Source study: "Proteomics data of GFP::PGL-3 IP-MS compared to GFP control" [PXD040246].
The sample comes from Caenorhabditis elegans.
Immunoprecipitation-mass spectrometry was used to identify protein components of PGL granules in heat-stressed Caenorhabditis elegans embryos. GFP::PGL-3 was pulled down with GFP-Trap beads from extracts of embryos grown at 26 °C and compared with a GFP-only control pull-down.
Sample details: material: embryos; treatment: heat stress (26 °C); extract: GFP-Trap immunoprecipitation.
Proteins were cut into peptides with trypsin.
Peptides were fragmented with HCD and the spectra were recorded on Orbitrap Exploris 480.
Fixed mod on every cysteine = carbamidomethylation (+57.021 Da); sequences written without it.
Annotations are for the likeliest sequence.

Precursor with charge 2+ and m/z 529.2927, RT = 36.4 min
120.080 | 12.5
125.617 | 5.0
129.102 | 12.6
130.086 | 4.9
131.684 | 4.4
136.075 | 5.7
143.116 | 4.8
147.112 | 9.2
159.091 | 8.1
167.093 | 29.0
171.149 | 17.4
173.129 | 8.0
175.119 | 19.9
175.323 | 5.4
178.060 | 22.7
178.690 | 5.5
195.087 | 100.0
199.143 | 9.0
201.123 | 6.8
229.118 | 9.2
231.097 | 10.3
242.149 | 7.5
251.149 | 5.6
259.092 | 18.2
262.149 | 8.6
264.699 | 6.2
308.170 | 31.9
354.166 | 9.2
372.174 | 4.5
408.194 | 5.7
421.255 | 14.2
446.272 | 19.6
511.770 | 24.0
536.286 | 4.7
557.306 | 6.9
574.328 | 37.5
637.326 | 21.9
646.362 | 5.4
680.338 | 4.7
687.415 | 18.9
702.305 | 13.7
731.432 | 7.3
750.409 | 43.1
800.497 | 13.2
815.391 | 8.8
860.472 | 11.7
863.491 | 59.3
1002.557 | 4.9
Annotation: 120.08 -> imm F; 167.09 -> a2; 175.12 -> y1; 195.09 -> b2; 251.15 -> internal HL; 308.17 -> b3; 421.26 -> b4; 536.29 -> y4; 637.33 -> b6; 750.41 -> y6; 863.49 -> y7
ID: GHLLTDFVR
Match confidence: very high
Mods: none
Elemental formula: C48H76N14O13
Calculated monoisotopic mass: 1056.5716 Da
Intensity explained: 47%
Source protein: Probable calcium-binding mitochondrial carrier K02F3.2 (K02F3.2, Q21153)
Species: Caenorhabditis elegans